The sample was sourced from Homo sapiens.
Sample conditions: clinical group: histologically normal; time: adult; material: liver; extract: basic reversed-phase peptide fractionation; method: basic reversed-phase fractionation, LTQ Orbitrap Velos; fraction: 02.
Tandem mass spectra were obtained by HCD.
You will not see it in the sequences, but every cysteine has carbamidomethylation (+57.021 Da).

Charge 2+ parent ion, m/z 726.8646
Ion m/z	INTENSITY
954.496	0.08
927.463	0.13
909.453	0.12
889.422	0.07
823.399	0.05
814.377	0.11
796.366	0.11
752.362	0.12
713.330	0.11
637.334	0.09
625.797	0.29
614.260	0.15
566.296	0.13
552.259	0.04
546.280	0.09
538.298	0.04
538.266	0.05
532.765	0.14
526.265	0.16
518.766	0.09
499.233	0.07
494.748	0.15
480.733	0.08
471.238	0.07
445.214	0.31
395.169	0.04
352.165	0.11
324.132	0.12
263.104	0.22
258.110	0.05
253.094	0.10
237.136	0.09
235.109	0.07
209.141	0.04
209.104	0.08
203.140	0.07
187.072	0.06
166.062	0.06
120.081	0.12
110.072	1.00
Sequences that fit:
- FDVHDVTLHADAI: confident
PTMs: none
Theoretical neutral mass: 1451.7045 Da
Precursor mass error: +7.0 ppm
Explained intensity: 75%
Bonds covered: 9 of 12
Protein: Elongation factor 2 (EEF2, P13639)
Taxon: Homo sapiens
Fragment assignments: Imm-H = 110.072 | Imm-F = 120.081 | int(AD) = 187.072 | y2 = 203.140 | int(HA) = 209.104 | int(VH-CO) = 209.141 | a2 = 235.109 | int(VH) = 237.136 | int(HD) = 253.094 | int(ADA) = 258.110 | b2 = 263.104 | int(HAD) = 324.132 | int(DVH) = 352.165 | int(HADA) = 395.169 | a4 = 471.238 | b4 = 499.233 | y5 = 526.265 | b9++ = 532.765 | y10++ = 546.280 | b5 = 614.260 | b11++ = 625.797 | b6 = 713.330 | b7-H2O = 796.366 | b7 = 814.377 | b8-H2O = 909.453 | b8 = 927.463 | y9 = 954.496